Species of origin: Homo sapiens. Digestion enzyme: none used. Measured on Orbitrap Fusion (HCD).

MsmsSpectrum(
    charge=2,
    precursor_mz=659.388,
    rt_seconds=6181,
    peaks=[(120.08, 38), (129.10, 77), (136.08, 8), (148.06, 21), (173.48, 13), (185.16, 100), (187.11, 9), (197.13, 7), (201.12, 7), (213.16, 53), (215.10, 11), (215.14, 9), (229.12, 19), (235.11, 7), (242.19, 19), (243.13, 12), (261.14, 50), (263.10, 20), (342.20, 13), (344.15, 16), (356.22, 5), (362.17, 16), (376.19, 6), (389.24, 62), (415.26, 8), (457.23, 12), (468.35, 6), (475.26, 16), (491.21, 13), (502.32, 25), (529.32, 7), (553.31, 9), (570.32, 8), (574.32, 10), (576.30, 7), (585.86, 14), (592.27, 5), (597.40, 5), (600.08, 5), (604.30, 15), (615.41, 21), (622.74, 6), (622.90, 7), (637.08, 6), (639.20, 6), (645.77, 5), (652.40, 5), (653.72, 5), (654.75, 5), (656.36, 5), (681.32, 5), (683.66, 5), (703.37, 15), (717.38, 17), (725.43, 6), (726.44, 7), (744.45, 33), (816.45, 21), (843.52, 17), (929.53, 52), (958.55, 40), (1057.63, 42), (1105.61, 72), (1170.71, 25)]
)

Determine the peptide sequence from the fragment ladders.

With a charge of 2+, the precursor at m/z 659.388 amounts to 1316.761 Da as a neutral molecule.

y series read C-terminus first; origin at water plus a proton (19.018):
y1 148.06: +129.04 = E
y2 261.14: +113.08 = L/I
y3 389.24: +128.10 = K
y4 502.32: +113.08 = L/I
y5 615.41: +113.09 = L/I
y6 744.45: +129.04 = E
y7 843.52: +99.07 = V
y8 958.55: +115.03 = D
y9 1105.61: +147.06 = F
MH+ minus the last y ion: 212.16 = a gap that fits L/I + V (order open)

Here is the b series, read from the N-terminus and starting from a proton (1.007):
b2 213.16: +212.15 = a gap that fits L/I + V (order open)
b4 475.26: +262.10 = a gap that fits D + F, or M + M (order open)
b5 574.32: +99.06 = V
b6 703.37: +129.05 = E
b7 816.45: +113.08 = L/I
b8 929.53: +113.08 = L/I
b9 1057.63: +128.10 = K
b10 1170.71: +113.08 = L/I
Last b -> MH+ - H2O (whole peptide): 129.05 = E

So far the sequence reads [212.15 Da]FDVELLKLE, with masses in place of the unread parts. Any L could be I.

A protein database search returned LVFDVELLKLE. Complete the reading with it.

Gap 212.15 -> LV (212.152)
Calculated mass 1316.759 Da; observed 1316.761 Da.

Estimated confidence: 0.99
Ion assignments: 185.16 a(2) | 1105.61 y(9) | 389.24 y(3) | 213.16 b(2) | 929.53 b(8) | 261.14 y(2) | 1057.63 b(9) | 958.55 y(8) | 120.08 immonium F | 744.45 y(6) | 502.32 y(4) | 1170.71 b(10) | 148.06 y(1) | 816.45 b(7) | 615.41 y(5) | 263.10 internal FD | 242.19 internal LK | 229.12 internal VE | 843.52 y(7) | 362.17 internal VFD | 344.15 internal DVE | 475.26 b(4) | 703.37 b(6) | 585.86 b(10)^2 | 491.21 internal FDVE | 342.20 internal VEL | 243.13 y(2)-H2O | 457.23 internal DVEL | 215.10 internal DV | 574.32 b(5) | 553.31 y(9)^2 | 187.11 internal DV-CO | 529.32 b(9)^2 | 726.44 y(6)-H2O | 201.12 internal VE-CO | 235.11 internal FD-CO | 468.35 internal LLKL | 356.22 internal ELL | 597.40 y(5)-H2O